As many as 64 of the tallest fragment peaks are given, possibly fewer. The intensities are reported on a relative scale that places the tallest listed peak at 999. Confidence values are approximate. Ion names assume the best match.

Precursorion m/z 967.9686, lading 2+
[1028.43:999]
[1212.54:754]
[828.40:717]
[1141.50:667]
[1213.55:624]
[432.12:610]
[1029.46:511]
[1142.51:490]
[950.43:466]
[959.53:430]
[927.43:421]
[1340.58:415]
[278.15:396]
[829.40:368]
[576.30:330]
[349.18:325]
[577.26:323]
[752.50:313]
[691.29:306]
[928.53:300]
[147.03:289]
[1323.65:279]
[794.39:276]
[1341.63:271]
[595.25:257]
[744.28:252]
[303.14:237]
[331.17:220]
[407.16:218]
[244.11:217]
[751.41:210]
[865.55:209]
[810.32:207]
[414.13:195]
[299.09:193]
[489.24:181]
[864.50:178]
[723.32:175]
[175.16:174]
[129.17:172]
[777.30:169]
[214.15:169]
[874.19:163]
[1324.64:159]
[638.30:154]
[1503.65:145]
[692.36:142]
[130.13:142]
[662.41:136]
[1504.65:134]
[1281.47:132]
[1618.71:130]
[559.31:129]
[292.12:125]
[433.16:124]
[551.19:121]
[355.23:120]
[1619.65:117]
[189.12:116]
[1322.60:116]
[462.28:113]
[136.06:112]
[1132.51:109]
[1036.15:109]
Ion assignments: 147.03 = y1, 278.15 = y2, 349.18 = y3, 462.28 = y4, 576.30 = y5, 691.29 = y6, 828.40 = y7, 927.43 = y8, 1028.43 = y9, 1141.50 = y10, 1212.54 = y11, 1340.58 = y12, 1503.65 = y13, 752.50 = y13++, 1618.71 = y14, 874.19 = y15++, 189.12 = b2, 432.12 = b4, 595.25 = b5, 723.32 = b6, 794.39 = b7, 331.17 = y3-H2O, 559.31 = y5-NH3, 1322.60 = y12-H2O, 1323.65 = y12-NH3, 299.09 = b3-H2O, 414.13 = b4-H2O, 777.30 = b7-NH3, 810.32 = y7-H2O or y14++, 136.06 = imm Y, 433.16 = b4 isotope, 692.36 = y6 isotope, 829.40 = y7 isotope, 928.53 = y8 isotope, 1029.46 = y9 isotope, 1142.51 = y10 isotope, 1213.55 = y11 isotope, 1324.64 = y12-NH3 isotope, 1341.63 = y12 isotope, 1504.65 = y13 isotope, 1619.65 = y14 isotope
Matches:
1) TSQDYQALTVHDNLAMK, confident
Theoretical neutral mass: 1933.9204 Da; Bonds covered: 15 of 16; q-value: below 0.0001; From protein: Condensin complex subunit 3 (NCAPG, Q9BPX3); Stretches of unproven order: T1-S2

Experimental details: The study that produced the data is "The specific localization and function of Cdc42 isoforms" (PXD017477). Sampled organism(s): Homo sapiens. Sample conditions: strain: HEK; material: cell lysate; extract: GFP-Trap immunoprecipitation, on-bead trypsin/LysC digest; time: 2 days after transfection. Enzymatic digestion was performed using trypsin. MS instrument: Orbitrap Fusion | fragmentation: HCD. MS2 resolution: low (0.5 m/z tolerance).